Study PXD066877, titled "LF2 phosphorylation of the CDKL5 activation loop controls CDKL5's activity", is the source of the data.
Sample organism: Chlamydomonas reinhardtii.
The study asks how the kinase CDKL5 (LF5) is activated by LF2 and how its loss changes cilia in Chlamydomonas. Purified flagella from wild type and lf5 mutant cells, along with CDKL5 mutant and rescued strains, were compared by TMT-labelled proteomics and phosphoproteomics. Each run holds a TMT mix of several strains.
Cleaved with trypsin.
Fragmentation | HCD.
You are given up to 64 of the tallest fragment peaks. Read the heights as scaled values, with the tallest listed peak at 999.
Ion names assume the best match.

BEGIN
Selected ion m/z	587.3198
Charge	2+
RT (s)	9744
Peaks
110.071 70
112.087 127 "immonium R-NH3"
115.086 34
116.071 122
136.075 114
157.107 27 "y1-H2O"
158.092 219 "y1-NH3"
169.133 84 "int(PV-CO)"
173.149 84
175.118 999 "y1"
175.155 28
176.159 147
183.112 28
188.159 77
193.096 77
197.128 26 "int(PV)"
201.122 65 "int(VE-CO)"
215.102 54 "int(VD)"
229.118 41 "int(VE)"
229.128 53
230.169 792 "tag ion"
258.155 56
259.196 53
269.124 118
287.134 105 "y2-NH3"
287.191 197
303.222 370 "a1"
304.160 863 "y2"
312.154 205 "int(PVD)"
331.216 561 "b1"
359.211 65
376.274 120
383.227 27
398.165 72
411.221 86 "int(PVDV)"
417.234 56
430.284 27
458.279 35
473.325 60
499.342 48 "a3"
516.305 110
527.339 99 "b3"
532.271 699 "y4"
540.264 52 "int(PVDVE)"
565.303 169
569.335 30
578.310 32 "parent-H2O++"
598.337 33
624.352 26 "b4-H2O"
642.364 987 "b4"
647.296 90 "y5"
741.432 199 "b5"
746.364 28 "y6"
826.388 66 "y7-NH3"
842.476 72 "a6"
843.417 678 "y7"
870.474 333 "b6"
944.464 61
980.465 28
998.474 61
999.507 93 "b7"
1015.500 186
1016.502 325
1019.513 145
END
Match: [TMT6plex]-TPVDVEER
Probability correct: 99%
Next best: n/a
Mods: a TMT 6/10/11-plex tag on the N-terminus
Chemical formula: C47[13C]4H85N12[15N]O18
Matched intensity: 74%
Bond coverage: 7 of 7
From protein: Uncharacterized protein (CHLRE_12g548900v5, A0A2K3D6B3)
Precursor neutral mass: 1172.625 Da